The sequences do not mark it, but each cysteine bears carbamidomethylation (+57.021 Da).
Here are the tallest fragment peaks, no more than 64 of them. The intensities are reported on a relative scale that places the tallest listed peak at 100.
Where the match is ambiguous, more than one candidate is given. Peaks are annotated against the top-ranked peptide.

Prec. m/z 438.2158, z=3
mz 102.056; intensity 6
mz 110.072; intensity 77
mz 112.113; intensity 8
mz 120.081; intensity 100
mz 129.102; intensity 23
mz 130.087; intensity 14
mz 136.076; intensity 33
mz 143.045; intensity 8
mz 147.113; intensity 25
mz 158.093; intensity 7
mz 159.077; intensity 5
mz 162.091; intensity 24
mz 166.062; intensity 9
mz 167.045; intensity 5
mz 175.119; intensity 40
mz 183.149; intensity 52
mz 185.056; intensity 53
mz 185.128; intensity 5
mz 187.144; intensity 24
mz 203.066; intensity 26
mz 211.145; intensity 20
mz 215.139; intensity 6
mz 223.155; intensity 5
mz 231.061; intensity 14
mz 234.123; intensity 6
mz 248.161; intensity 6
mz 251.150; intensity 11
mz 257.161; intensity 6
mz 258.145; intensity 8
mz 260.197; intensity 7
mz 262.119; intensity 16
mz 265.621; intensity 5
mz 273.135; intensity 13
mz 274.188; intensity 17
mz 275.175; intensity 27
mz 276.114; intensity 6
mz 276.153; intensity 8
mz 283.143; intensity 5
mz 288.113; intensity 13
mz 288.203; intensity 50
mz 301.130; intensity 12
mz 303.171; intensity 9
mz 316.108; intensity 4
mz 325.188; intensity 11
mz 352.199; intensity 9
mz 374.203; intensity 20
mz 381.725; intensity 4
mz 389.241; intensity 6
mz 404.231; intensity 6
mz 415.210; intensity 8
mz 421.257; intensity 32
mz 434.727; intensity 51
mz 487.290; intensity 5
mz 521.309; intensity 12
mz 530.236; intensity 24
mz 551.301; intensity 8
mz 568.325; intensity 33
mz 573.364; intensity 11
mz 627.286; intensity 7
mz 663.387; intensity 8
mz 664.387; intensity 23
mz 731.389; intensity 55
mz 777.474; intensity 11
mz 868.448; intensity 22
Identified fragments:
- y1, 175.119
- y2, 274.188
- y3, 421.257
- y4, 568.325
- y5, 731.389
- y6, 868.448
- y6++, 434.727
- b2, 231.061
- y1-NH3, 158.093
- y2-NH3, 257.161
- y3-NH3, 404.231
- y4-NH3, 551.301
- y4-NH3++, 276.153
- a2, 203.066
- internal TI-CO, 187.144
- internal TI, 215.139
- internal IH-CO, 223.155
- internal IH, 251.150
- internal HY-CO, 273.135
- internal HY, 301.130
- internal TIH, 352.199
- immonium H, 110.072
- immonium F, 120.081
- immonium Y, 136.076
Interpretation: DDTIHYFFVR
Probability: 99%
Could also be: none
Modifications: none
Molecular formula: C62H85N15O17
Calculated mass: 1311.6248 Da
Bonds covered: 7 of 9
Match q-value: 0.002
Source protein: PH domain-containing protein (pkhm-2, A0A8S4QCL7)
Position in protein: 685-694
Organism: Caenorhabditis elegans

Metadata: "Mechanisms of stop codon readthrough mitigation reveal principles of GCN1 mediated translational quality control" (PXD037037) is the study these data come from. The study covers Caenorhabditis elegans and Homo sapiens. Proteins were proteolysed with trypsin. How were the spectra acquired? On Q Exactive HF, using HCD.